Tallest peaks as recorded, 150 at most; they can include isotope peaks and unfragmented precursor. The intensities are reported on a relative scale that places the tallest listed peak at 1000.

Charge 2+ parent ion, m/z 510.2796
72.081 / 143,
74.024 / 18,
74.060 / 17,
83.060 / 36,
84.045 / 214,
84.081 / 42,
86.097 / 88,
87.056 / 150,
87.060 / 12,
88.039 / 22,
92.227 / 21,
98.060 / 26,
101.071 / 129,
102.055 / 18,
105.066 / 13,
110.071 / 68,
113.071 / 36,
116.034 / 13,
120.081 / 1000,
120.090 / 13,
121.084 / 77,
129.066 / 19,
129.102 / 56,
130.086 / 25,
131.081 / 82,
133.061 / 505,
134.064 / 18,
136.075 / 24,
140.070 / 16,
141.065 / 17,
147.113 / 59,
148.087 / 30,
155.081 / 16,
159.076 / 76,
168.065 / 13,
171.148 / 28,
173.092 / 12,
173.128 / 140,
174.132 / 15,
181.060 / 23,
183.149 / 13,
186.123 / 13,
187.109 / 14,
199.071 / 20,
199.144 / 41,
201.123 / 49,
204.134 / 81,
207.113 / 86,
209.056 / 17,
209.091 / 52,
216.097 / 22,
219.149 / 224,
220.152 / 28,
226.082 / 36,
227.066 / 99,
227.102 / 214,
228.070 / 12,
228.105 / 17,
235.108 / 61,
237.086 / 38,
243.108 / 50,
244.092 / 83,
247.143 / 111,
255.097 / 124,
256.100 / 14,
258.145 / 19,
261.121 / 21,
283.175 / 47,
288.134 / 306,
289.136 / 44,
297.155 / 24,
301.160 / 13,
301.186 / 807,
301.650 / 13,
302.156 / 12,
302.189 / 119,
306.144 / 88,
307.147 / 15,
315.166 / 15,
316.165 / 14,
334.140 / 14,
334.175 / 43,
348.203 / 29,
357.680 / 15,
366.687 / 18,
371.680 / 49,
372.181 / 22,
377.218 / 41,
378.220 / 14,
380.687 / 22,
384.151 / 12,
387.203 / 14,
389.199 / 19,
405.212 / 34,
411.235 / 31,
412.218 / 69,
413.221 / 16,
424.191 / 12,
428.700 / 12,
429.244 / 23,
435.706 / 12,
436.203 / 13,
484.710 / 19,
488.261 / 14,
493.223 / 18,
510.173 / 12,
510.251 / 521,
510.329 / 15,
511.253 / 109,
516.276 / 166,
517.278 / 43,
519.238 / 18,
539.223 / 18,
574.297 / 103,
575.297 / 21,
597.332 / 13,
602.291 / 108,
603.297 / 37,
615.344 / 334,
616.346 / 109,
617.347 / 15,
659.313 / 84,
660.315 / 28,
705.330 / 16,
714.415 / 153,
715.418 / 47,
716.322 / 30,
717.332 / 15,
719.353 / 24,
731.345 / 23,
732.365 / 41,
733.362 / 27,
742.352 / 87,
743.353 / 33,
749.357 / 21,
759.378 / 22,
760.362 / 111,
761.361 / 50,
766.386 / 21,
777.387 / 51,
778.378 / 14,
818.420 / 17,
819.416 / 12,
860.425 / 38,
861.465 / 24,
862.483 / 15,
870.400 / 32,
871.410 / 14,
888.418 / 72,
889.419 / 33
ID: ASFVVSQPGK, probability 99%
Mods: none
Elemental formula: C46H74N12O14
Monoisotopic mass: 1018.5447 Da
Bond coverage: 8 of 9
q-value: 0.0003
Source protein: Hemolectin (Hml, Q9U5D0)
Species: Drosophila melanogaster
Peak assignments: y1 = 147.113, y2 = 204.134, y3 = 301.186, y4 = 429.244, y5 = 516.276, y6 = 615.344, y7 = 714.415, b2 = 159.076, b3 = 306.144, b4 = 405.212, y1-H2O = 129.102, y1-NH3 = 130.086, y2-H2O = 186.123, y2-NH3 = 187.109, y3-H2O = 283.175, y4-H2O = 411.235, y4-NH3 = 412.218, y6-H2O = 597.332, b2-H2O = 141.065, b3-H2O = 288.134, b4-H2O = 387.203, a2 = 131.081, a4 = 377.218, int(PG) = 155.081, int(VV-CO) = 171.148, int(VV) = 199.144, int(SF-CO) = 207.113, int(SQ) = 216.097, int(FV-CO) = 219.149, int(SF) = 235.108, int(FV) = 247.143, int(VSQ-H2O) = 297.155, int(VSQ) = 315.166, int(SFV-H2O) = 316.165, int(SFV) = 334.175, imm. V = 72.081, imm. Q-NH3 = 84.045, imm. K-NH3 = 84.081, imm. Q = 101.071, imm. F = 120.081, imm. F M+1 = 121.084, int(FV-CO) M+1 = 220.152, b3-H2O M+1 = 289.136, y3 M+1 = 302.189, b3 M+1 = 307.147, a4 M+1 = 378.220, y4-NH3 M+1 = 413.221, y5 M+1 = 517.278, y6 M+1 = 616.346, y6 M+2 = 617.347, y7 M+1 = 715.418

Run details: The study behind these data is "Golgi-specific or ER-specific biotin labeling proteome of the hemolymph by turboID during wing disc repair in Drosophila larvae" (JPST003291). Taxonomy: Drosophila melanogaster. Experimental condition: material: larval hemolymph; genotype: fat body Mgat2-V5-TurboID (Golgi-targeted); treatment: wing disc ablation. The peptides result from digestion with trypsin. Acquisition details: instrument Q Exactive, fragmentation HCD.